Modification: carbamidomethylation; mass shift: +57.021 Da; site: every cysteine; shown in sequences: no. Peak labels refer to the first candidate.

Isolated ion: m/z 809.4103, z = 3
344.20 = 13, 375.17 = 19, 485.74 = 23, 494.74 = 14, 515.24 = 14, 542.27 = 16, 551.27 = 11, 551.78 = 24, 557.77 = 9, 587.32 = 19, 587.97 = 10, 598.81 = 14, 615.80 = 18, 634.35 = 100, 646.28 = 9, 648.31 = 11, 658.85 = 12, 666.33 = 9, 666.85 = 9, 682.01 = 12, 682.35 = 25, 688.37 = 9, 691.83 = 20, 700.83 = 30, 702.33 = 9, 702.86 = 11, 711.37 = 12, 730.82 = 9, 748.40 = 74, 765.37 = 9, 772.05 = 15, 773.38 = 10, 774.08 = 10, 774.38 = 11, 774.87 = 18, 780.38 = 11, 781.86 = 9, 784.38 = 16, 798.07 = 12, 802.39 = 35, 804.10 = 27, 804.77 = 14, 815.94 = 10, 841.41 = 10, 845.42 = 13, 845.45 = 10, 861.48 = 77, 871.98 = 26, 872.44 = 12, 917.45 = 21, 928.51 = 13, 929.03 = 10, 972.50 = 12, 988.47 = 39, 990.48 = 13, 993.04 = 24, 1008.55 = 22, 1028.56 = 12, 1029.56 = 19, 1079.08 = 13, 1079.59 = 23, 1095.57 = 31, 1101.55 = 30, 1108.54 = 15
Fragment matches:
mz,ion
634.35,y5
748.40,y6
861.48,y7
1008.55,y8
1095.57,y9
598.81,y10^2+
802.39,b7
988.47,b8
494.74,b8^2+
1101.55,b9
551.27,b9^2+
615.80,b10^2+
666.33,b11^2+
711.37,y12-NH3^2+
784.38,b7-H2O
485.74,b8-H2O^2+
542.27,b9-H2O^2+
700.83,b12-H2O^2+
774.38,b13-H2O^2+
774.87,b13-NH3^2+
Candidate sequences: {"NKTELDTWIETSFLNPYNIK": 0.90}
Modified residues: none | Calculated monoisotopic mass: 2425.2165 Da | Error: -3.1 ppm | Intensity explained: 49% | Cleavages seen: 9 of 19 | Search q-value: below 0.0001 | Neutral mass: 2425.209 Da

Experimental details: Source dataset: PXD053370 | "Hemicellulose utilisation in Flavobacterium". In terms of species, the sample is from Flavobacterium sp. F52. The sample: strain: DSM2064 (UW101); material: whole cells; medium: minimal A medium with xyloglucan. Digestion of the proteins employed trypsin. Instrument used: Orbitrap Fusion.